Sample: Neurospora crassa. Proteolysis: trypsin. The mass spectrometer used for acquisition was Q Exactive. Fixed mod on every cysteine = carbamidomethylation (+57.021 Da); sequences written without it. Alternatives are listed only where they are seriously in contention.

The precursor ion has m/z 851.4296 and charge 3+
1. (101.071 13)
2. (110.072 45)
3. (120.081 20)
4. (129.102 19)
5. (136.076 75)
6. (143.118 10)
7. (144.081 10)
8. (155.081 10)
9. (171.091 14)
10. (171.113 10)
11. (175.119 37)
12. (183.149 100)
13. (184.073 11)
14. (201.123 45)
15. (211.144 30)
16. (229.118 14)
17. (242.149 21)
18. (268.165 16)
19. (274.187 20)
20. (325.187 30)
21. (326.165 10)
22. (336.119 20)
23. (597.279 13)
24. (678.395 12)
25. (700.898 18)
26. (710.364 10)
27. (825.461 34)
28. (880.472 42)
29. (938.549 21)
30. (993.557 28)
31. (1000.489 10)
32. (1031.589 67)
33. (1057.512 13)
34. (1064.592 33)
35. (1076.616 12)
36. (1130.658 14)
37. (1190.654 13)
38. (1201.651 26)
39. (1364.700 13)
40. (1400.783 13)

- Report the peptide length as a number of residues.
  It contains 22 residues.

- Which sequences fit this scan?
  DLPINSSTMTQYHAIGLLYQMR
Confidence: 99%

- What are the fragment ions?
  {"175.119": "y1", "597.279": "y4", "710.364": "y5", "880.472": "y7", "993.557": "y8", "1064.592": "y9", "1201.651": "y10", "1000.489": "y17^2+", "1057.512": "y18^2+", "229.118": "b2", "201.123": "a2", "143.118": "internal IG-CO", "171.113": "internal IG", "183.149": "internal LP-CO", "211.144": "internal LP", "242.149": "internal AIG", "325.187": "internal PIN", "101.071": "imm Q", "110.072": "imm H", "136.076": "imm Y"}

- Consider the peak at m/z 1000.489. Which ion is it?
  The ion at m/z 1000.489 is y17^2+, corresponding to the last 17 residues (SSTMTQYHAIGLLYQMR), charge 2+.

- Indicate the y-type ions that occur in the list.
  y1, y4, y5, y7, y8, y9, y10, y17 and y18.